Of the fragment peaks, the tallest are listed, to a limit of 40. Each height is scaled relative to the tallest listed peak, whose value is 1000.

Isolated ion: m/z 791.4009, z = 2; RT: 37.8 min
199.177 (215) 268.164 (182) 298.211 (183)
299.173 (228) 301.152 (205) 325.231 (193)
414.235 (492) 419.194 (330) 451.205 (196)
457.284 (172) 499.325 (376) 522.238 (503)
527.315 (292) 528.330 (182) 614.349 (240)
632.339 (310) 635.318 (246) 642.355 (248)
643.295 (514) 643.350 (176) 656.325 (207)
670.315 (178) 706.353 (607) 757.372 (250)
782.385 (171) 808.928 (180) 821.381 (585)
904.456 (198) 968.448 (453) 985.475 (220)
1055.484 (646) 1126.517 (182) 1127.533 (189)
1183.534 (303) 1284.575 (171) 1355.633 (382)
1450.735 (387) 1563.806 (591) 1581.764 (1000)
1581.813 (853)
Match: LLATGASFDALAM[+15.9949]ER
ID confidence: secure
Monoisotopic mass: 1580.7868 Da
Error: +0.3 ppm
Intensity explained: 48%
Bond coverage: 11 of 14
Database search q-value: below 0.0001
Source protein: Parvulin-like PPIase (CCNA_03163, A0A0H3CAX1)
Protein positions: 172-186
Taxon: Caulobacter vibrioides
Explained peaks: a2 at 199.177, b3 at 298.211, internal-ATGA at 301.152, y3 at 451.205, a6 at 499.325, y4 at 522.238, b6 at 527.315, b7 at 614.349, y5 at 635.318, y6-CH4SO at 642.355, y6 at 706.353, precursor-H2O^2 at 782.385, y7 at 821.381, y8-CH4SO at 904.456, y8 at 968.448, y9 at 1055.484, y10 at 1126.517, y11 at 1183.534, y12 at 1284.575, y13 at 1355.633

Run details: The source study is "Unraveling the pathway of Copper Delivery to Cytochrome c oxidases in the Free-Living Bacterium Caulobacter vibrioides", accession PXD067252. The material is from Caulobacter vibrioides NA1000. Sample conditions: strain: NA1000; material: whole cells. Cleavage enzyme: trypsin. The instrument used was timsTOF Pro.